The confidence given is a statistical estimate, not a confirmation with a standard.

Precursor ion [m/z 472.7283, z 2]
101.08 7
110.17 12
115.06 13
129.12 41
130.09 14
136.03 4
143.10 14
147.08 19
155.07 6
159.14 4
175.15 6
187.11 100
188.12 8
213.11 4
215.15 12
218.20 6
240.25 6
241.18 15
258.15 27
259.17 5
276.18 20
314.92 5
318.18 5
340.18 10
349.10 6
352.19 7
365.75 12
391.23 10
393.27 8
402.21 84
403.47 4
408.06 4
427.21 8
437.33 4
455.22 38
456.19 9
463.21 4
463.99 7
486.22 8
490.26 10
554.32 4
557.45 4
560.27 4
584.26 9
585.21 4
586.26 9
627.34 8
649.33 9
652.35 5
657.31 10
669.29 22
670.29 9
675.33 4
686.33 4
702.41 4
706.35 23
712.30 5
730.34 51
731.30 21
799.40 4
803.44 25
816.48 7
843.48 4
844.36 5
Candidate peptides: {"TICHVDEK": "99%"}
PTMs: none
Molecular formula: C39H65N11O14S
Source protein: Nebulin (NEB, P20929)
Residues: 146-153
Neutral mass: 943.442 Da
Explained peaks: 110.17: imm H; 129.12: y1-H2O; 147.08: y1; 187.11: a2; 215.15: b2; 258.15: y2-H2O; 276.18: y2; 318.18: b3; 365.75: y6++; 391.23: y3; 427.21: a4; 437.33: b4-H2O; 455.22: b4; 456.19: b4 isotope; 490.26: y4; 554.32: b5; 627.34: y5; 669.29: b6; 670.29: b6 isotope; 712.30: y6-H2O; 730.34: y6; 731.30: y6 isotope; 843.48: y7

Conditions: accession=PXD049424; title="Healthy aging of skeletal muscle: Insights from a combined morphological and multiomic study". Sample source (organism): Homo sapiens. Experimental condition: material: skeletal muscle biopsy; clinical group: healthy (no neuromuscular disorder); extract: whole tissue protein lysate, tryptic digest. The digest was prepared with trypsin. MS2 spectra: HCD, acquired on Orbitrap Fusion Lumos. MS2 resolution: low (0.5 m/z tolerance).